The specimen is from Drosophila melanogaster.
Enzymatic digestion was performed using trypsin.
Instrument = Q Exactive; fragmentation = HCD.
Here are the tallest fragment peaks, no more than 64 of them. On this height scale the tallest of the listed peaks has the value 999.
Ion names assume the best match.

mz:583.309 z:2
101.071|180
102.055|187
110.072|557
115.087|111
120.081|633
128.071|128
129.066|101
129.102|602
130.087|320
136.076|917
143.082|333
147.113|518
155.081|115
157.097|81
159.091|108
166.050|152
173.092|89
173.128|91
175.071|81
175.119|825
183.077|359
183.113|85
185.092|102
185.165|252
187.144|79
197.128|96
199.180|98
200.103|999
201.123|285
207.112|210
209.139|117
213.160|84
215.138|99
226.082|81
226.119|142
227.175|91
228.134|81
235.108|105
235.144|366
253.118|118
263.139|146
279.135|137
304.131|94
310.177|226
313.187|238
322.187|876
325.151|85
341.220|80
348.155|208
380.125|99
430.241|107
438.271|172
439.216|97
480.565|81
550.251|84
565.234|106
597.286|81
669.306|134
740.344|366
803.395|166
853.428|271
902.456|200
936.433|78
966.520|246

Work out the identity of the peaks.
mz,ion
101.071,immonium Q
102.055,immonium E
129.102,y1-18
130.087,y1-17
136.076,immonium Y
147.113,y1
183.077,b2-17
200.103,b2
310.177,y2
313.187,b3
439.216,y3
550.251,y4-18
669.306,y5
740.344,y6
853.428,y7
966.520,y8

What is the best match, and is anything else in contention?
AQLLATEEYK
Certainty: almost certain

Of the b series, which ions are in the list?
b2 and b3.

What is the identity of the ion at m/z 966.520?
You are looking at y8 at m/z 966.520, which corresponds to the last 8 residues (LLATEEYK), charge 1+.

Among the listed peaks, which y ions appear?
y1, y2, y3, y5, y6, y7 and y8.